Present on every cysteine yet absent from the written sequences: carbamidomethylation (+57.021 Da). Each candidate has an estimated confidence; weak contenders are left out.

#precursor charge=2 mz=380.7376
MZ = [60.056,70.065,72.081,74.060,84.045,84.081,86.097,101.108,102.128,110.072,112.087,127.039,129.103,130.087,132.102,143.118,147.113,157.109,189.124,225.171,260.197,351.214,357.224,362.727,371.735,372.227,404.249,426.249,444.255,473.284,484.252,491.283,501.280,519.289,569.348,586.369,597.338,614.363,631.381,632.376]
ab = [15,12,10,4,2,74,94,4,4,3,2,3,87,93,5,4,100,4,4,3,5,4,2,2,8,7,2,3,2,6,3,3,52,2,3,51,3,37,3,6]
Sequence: RLSSGLK - 0.98
Molecular formula: C32H61N11O10
Matched intensity: 87%
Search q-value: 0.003
Measured neutral mass: 759.461 Da
Cleavage: one end was not made by the enzyme
Annotated peaks:
mz,ion
147.113,y1
260.197,y2
404.249,y4
491.283,y5
357.224,b3
444.255,b4
501.280,b5
614.363,b6
129.103,y1-H2O
130.087,y1-NH3
426.249,b4-H2O
484.252,b5-NH3
597.338,b6-NH3
473.284,a5
586.369,a6
371.735,prec-H2O++
372.227,prec-NH3++
84.081,Imm-K-NH3
86.097,Imm-L/I
101.108,Imm-K
112.087,Imm-R-NH3

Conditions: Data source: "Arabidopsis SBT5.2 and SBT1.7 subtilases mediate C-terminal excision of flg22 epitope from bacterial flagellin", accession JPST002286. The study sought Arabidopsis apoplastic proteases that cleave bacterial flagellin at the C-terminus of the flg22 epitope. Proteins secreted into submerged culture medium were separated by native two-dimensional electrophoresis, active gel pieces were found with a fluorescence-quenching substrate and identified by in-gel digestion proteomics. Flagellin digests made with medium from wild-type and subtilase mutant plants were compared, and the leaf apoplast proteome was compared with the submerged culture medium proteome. Recorded for this sample: organism: Arabidopsis thaliana; strain: Columbia; material: submerged culture medium; genotype: wild type; medium: B5 liquid medium with 1% sucrose; extract: Lys-C/trypsin digest. The enzyme used for digestion was trypsin. The peptide ions were fragmented by HCD; the mass spectrometer was Q Exactive.